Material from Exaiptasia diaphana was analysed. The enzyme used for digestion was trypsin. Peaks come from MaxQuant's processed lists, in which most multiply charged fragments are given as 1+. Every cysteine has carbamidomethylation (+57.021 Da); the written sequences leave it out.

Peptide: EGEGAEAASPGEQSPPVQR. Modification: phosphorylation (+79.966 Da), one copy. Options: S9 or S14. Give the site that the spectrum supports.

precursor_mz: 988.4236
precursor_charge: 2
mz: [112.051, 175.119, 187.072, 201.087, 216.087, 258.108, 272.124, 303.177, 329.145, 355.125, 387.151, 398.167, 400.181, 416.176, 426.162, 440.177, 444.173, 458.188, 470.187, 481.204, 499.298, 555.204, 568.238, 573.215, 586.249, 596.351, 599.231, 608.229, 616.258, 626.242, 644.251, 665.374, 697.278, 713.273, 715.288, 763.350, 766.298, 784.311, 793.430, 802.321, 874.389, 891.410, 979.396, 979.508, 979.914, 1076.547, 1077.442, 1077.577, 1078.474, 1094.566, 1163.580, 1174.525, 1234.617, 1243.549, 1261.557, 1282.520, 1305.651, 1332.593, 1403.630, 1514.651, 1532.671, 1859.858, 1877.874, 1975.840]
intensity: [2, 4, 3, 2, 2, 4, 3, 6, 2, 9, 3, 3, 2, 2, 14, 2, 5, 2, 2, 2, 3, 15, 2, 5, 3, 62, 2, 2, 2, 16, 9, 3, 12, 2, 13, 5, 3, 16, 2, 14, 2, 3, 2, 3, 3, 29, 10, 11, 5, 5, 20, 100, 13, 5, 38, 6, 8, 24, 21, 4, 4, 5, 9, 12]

The modification must be on S14, not on S9, to fit y6 at 763.350, b9 at 802.321 and y10 at 1174.525. The modification is on S14: EGEGAEAASPGEQS[Phospho]PPVQR.

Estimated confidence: secure, 99%
Annotation:
m/z 175.12: y1
m/z 187.07: b2
m/z 201.09: int(AE)
m/z 258.11: int(EQ)
m/z 272.12: int(AEA)
m/z 303.18: y2
m/z 329.15: int(GAEA)
m/z 355.13: b4-H2O
m/z 387.15: int(EGAE)
m/z 416.18: a5
m/z 426.16: b5-H2O
m/z 444.17: b5
m/z 499.30: y4
m/z 555.20: b6-H2O
m/z 573.22: b6
m/z 596.35: y5
m/z 616.26: a7
m/z 626.24: b7-H2O
m/z 644.25: b7
m/z 665.37: y6-H3PO4
m/z 697.28: b8-H2O
m/z 715.29: b8
m/z 763.35: y6
m/z 784.31: b9-H2O
m/z 793.43: y7-H3PO4
m/z 802.32: b9
m/z 874.39: y7-NH3
m/z 891.41: y7
m/z 979.91: parent-NH3 2+
m/z 1076.55: y10-H3PO4
m/z 1163.58: y11-H3PO4
m/z 1174.53: y10
m/z 1234.62: y12-H3PO4
m/z 1243.55: y11-H2O
m/z 1261.56: y11
m/z 1282.52: b14-H3PO4
m/z 1305.65: y13-H3PO4
m/z 1332.59: y12
m/z 1403.63: y13
m/z 1514.65: y14-H2O
m/z 1532.67: y14
m/z 1975.84: parent